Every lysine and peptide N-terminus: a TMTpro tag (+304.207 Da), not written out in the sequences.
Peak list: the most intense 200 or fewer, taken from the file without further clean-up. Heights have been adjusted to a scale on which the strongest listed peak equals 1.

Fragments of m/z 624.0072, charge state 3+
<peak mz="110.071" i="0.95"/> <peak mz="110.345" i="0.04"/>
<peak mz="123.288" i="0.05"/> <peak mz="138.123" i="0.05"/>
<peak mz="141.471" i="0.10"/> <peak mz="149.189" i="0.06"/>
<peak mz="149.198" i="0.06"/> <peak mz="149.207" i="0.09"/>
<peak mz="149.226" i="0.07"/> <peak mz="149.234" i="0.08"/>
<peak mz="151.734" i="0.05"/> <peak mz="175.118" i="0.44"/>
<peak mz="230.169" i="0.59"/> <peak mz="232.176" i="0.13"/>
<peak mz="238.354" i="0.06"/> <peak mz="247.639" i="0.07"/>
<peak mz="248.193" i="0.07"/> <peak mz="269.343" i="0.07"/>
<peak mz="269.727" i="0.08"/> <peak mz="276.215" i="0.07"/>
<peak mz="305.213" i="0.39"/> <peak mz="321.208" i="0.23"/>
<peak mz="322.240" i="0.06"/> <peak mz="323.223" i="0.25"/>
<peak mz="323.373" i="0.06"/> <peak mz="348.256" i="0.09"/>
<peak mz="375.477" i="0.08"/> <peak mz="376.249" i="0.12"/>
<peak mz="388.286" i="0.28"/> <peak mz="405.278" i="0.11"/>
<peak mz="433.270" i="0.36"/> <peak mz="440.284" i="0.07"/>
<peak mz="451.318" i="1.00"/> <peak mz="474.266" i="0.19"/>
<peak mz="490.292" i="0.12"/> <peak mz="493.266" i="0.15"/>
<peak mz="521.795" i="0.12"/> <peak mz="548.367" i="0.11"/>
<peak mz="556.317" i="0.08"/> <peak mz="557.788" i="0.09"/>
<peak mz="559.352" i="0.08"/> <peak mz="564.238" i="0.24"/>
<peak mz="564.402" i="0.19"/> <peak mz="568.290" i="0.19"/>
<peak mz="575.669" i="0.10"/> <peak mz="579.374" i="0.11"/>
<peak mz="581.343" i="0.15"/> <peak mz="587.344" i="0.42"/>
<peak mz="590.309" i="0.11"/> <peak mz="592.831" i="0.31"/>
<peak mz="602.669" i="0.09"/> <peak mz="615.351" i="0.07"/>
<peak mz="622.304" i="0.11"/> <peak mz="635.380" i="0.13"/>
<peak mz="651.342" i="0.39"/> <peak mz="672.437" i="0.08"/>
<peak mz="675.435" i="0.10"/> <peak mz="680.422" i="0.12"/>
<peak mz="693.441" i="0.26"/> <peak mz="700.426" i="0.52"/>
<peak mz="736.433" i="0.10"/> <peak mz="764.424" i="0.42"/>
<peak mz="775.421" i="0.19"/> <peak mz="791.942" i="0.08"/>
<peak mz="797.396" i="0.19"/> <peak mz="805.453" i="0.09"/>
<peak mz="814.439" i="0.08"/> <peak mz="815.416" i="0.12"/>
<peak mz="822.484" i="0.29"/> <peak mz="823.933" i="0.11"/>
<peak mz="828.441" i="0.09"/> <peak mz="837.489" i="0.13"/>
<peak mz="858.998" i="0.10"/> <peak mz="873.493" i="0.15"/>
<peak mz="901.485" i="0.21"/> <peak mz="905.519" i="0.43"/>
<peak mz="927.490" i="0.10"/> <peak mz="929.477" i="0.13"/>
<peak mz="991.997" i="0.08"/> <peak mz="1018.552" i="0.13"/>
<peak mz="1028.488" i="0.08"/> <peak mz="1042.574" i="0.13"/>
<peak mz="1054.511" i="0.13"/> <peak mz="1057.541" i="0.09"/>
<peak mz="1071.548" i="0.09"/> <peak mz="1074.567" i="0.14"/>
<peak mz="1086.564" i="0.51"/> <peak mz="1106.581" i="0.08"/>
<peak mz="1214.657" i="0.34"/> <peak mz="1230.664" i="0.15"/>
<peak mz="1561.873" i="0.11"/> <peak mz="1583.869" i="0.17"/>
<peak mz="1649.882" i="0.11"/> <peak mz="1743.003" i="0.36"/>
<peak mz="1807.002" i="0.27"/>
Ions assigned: 451.32: y1 | 564.40: y2 | 693.44: y3 | 822.48: y4 | 1106.58: y6 | 433.27: b1 | 651.34: b3 | 764.42: b4 | 901.49: b5 | 675.44: y3-H2O | 805.45: y4-NH3 | 905.52: y5-CH4SO | 1042.57: y6-CH4SO | 587.34: b3-CH4SO | 700.43: b4-CH4SO | 837.49: b5-CH4SO | 405.28: a1 | 736.43: a4 | 873.49: a5 | 602.67: parent-CH4SO+++ | 110.07: imm(H) | 305.21: tag ion
Likeliest peptide: QM[Oxidation]AIHM[Oxidation]EELK
Reliability: 0.99
Formula: C68[13C]14H138N16[15N]4O24S2
Mass error: +0.7 ppm
Share of listed intensity explained: 40%
Backbone bonds with an ion: 8 of 9
Stretches of unproven order: M2-A3

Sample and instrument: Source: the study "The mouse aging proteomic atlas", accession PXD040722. The origin of the sample is Mus musculus. Sample conditions: strain: C57BL/6J; genotype: wild type; mixed in run: ages 6, 15, 24 and 30 months. Proteins were digested with trypsin. Instrument used: Orbitrap Fusion Lumos.